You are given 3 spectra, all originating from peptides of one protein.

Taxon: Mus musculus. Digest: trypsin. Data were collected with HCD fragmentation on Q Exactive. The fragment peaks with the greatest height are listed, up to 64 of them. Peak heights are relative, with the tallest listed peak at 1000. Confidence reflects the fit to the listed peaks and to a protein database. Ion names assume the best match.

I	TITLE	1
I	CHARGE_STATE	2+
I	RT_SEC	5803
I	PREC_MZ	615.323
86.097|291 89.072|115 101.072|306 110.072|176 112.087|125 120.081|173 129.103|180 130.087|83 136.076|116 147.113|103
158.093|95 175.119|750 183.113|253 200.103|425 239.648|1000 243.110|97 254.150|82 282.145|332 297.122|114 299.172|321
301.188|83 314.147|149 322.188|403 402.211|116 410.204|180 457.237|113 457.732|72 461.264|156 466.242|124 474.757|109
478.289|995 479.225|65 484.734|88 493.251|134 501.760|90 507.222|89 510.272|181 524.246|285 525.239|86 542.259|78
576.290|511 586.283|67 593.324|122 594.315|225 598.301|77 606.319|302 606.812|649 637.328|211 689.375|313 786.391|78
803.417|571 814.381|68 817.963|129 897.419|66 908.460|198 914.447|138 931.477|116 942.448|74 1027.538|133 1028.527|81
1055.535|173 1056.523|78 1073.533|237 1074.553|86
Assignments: y1 +R at 175.119; y2 +F at 322.188; y3 +R at 478.289; y7 2+ at 474.757; y8 2+ +A at 510.272; b3 +(-17.03)-QVA at 282.145; b4 +Q at 410.204; b5 +N at 524.246; b6 +L at 637.328; b8 +DR at 908.460; b9 +F at 1055.535; y1-NH3 at 158.093; y3-NH3 at 461.264; y4-NH3 at 576.290; y5-NH3 at 689.375; y6-NH3 at 803.417; y6-NH3 2+ at 402.211; y7-NH3 at 931.477; y7-NH3 2+ at 466.242; y8-NH3 2+ at 501.760; b5-NH3 at 507.222; a2 at 183.113; a3 at 254.150; a9 at 1027.538; precursor-H2O 2+ at 606.319; precursor-NH3 2+ at 606.812; AQ internal at 200.103; QN internal at 243.110; VAQ internal at 299.172; AQN internal at 314.147; imm. L/I at 86.097; imm. Q at 101.072; imm. R-NH3 at 112.087; imm. F at 120.081
Top candidate: (-17.03)-QVAQNLDRFR, 0.99

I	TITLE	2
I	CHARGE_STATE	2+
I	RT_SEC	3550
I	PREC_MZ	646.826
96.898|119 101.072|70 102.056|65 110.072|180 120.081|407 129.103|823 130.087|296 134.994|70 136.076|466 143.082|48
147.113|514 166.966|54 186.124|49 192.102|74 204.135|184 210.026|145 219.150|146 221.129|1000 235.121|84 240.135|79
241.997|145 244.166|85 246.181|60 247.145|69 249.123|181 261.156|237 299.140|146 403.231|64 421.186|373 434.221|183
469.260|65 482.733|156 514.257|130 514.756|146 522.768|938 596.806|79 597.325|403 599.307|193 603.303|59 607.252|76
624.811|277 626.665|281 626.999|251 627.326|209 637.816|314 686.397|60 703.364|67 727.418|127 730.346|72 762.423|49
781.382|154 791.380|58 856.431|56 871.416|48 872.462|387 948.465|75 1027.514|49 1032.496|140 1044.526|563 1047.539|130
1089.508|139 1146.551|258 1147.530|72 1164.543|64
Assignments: y1 +K at 147.113; y2 +G at 204.135; y3 +G at 261.156; y4 +C(+57.02) at 421.186; y6 +GE at 607.252; y8 +LA at 791.380; y10 +PR at 1044.526; y10 2+ at 522.768; b2 +TF at 249.123; b6 at 686.397; b8 +GE at 872.462; b9 +C(+57.02) at 1032.496; b10 +G at 1089.508; b11 +G at 1146.551; y1-H2O at 129.103; y1-NH3 at 130.087; y2-H2O at 186.124; y10-NH3 at 1027.514; y10-NH3 2+ at 514.257; a2 at 221.129; precursor-H2O 2+ at 637.816; imm. E at 102.056; imm. F at 120.081; y10-NH3 2+ 13C at 514.756
Top candidate: TFPRLAGEC(+57.02)GGK, 0.99

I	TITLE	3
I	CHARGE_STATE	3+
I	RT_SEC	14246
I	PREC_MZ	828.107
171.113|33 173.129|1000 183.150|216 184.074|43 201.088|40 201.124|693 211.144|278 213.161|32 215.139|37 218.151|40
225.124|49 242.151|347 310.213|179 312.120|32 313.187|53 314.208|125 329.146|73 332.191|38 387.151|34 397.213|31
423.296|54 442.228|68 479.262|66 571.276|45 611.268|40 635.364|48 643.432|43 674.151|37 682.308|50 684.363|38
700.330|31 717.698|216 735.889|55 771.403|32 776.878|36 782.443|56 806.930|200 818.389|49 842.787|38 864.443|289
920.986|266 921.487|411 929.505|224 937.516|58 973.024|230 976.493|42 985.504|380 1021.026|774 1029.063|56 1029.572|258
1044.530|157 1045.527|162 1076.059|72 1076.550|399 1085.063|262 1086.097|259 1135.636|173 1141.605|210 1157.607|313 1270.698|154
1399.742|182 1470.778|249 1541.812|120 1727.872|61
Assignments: y2 +AK at 218.151; y3 +N at 332.191; y4 +F at 479.262; y5 +R at 635.364; y7 +FF at 929.505; y8 +D at 1044.530; y9 +I at 1157.607; y10 +L at 1270.698; y11 +E at 1399.742; y12 +A at 1470.778; y12 2+ at 735.889; y13 +A at 1541.812; y14 2+ +A at 806.930; y15 +D at 1727.872; y15 2+ at 864.443; y16 2+ +I at 920.986; y17 2+ +E at 985.504; y18 2+ +A at 1021.026; y19 2+ +Q at 1085.063; y20 2+ +I at 1141.605; b2 +TV at 201.124; b3 +I at 314.208; b19 2+ at 1076.059; y17-H2O 2+ at 976.493; y19-NH3 2+ at 1076.550; a2 at 173.129; AE internal at 201.088; VI internal at 213.161; IQ internal at 242.151; IQA internal at 313.187; QAE internal at 329.146; IQAE internal at 442.228; y16 2+ 13C at 921.487; y8 13C at 1045.527
Top candidate: TVIQAEIDAAAELIDFFRFNAK, 0.99

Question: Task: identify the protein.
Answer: Delta-1-pyrroline-5-carboxylate dehydrogenase, mitochondrial (Aldh4a1, Q8CHT0).

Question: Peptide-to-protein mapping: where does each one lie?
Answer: TVIQAEIDAAAELIDFFRFNAK (153-174), QVAQNLDRFR (296-305), TFPRLAGECGGK (306-317).

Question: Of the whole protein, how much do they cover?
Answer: The covered part amounts to 44 of 562 residues (8%).